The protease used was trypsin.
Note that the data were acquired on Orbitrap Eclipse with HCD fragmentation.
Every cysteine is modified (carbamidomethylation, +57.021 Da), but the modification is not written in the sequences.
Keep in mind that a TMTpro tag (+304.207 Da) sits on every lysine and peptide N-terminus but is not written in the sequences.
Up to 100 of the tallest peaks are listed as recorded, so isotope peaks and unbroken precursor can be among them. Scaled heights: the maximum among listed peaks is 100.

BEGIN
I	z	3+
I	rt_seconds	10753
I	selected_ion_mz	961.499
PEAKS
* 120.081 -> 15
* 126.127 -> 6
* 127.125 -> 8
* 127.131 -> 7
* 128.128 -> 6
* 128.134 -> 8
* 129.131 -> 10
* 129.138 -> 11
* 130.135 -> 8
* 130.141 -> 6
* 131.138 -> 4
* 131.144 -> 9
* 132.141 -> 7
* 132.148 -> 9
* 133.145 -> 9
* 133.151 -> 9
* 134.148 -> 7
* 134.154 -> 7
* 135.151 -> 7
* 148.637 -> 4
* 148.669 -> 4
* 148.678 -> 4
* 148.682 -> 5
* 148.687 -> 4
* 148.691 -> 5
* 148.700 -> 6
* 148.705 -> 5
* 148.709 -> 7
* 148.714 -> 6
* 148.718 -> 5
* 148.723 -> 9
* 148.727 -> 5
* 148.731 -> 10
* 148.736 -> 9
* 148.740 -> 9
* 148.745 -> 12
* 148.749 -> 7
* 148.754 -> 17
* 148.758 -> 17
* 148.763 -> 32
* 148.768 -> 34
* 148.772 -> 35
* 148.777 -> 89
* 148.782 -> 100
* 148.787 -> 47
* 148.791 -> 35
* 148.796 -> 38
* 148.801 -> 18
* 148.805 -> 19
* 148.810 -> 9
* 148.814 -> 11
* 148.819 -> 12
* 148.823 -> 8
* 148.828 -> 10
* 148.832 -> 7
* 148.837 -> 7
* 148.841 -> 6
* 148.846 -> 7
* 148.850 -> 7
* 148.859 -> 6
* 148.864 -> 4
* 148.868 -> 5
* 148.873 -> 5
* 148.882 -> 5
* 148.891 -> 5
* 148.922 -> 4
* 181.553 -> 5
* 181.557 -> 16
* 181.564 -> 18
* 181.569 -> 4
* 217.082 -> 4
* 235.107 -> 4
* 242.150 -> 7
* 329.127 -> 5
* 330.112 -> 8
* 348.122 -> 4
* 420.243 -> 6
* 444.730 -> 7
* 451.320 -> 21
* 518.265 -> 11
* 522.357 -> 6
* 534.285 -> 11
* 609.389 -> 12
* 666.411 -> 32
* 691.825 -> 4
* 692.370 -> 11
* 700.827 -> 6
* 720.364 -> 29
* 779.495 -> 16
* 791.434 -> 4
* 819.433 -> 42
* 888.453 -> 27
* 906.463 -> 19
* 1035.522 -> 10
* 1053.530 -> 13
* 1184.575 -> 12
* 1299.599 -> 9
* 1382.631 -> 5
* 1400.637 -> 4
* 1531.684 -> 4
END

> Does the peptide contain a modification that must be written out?
Nope.

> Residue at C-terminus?
Lysine (K)

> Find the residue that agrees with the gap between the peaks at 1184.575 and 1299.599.
The gap comes to 115.024. The residue that fits is aspartate (D), residue mass 115.027.

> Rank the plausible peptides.
DNWVSFMDTMLQMSILGSAK
Estimated probability: 99%

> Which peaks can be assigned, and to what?
120.081 → Imm-F
126.127 → tag reporter
127.125 → tag reporter
127.131 → tag reporter
128.128 → tag reporter
128.134 → tag reporter
129.131 → tag reporter
129.138 → tag reporter
130.135 → tag reporter
130.141 → tag reporter
131.138 → tag reporter
131.144 → tag reporter
132.141 → tag reporter
132.148 → tag reporter
133.145 → tag reporter
133.151 → tag reporter
134.148 → tag reporter
134.154 → tag reporter
135.151 → tag reporter
330.112 → internal-MDT-H2O
348.122 → internal-MDT
420.243 → b1+
451.320 → y1+
522.357 → y2+
534.285 → b2+
609.389 → y3+
666.411 → y4+
692.370 → a3+
720.364 → b3+
779.495 → y5+
791.434 → a4+
819.433 → b4+
888.453 → b5-H2O+
906.463 → b5+
1035.522 → b6-H2O+
1053.530 → b6+
1184.575 → b7+
1299.599 → b8+
1382.631 → b9-H2O+
1400.637 → b9+
1531.684 → b10+

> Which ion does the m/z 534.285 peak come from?
The annotation at m/z 534.285 is b2+, which stands for the first 2 residues (DN), charge 1+.